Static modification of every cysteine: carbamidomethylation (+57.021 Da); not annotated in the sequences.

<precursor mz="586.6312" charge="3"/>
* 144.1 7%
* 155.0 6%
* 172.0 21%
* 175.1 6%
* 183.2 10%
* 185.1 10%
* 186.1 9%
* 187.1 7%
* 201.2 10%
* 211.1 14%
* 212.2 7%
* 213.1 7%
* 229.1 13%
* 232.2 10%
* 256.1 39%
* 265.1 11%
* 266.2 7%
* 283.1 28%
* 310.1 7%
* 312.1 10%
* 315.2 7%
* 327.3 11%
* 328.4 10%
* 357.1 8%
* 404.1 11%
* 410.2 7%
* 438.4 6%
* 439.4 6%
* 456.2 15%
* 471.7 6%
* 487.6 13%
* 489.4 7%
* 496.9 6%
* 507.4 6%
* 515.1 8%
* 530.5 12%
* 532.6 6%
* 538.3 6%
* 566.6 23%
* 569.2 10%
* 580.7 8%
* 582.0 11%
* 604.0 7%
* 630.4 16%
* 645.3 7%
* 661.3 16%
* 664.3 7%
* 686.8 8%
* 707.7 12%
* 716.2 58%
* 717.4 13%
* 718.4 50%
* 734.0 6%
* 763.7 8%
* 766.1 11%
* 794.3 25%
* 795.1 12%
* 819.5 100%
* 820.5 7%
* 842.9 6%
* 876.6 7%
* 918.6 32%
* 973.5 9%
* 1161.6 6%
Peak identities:
y(4)	404.1
y(6)	645.3
y(10) 2+	530.5
y(12) 2+	630.4
y(14) 2+	716.2
y(16) 2+	794.3
b(1)	172.0
b(2)	229.1
y(3)-H2O	315.2
y(5)-NH3	515.1
b(2)-H2O	211.1
b(3)-H2O	310.1
a(1)	144.1
a(2)	201.2
a(4)	357.1
Candidate sequences: {"(carb)-QGVGNVTGNDKLQAEGK": "85%"}
Mods: carbamylation on the N-terminus
Molecular formula: C71H120N24O28
Calculated monoisotopic mass: 1756.8704 Da
Matched intensity: 26%
Bonds covered: 7 of 16
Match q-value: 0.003
Protein match: CsbD family protein (BK022_12065, A0A1S1P5K7)
Organism: Methylorubrum extorquens
Precursor neutral mass: 1756.872 Da
Residues whose order the peaks leave open: G4-N5, V6-T7, G8-K11, L12-Q13, A14-K17

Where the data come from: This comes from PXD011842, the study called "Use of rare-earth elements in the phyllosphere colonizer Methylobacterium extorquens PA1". Biological source: Methylorubrum extorquens PA1. Proteins were cut into peptides with trypsin. Fragment spectra were generated by HCD and measured on Orbitrap Fusion. Fragment tolerance: 0.5 m/z.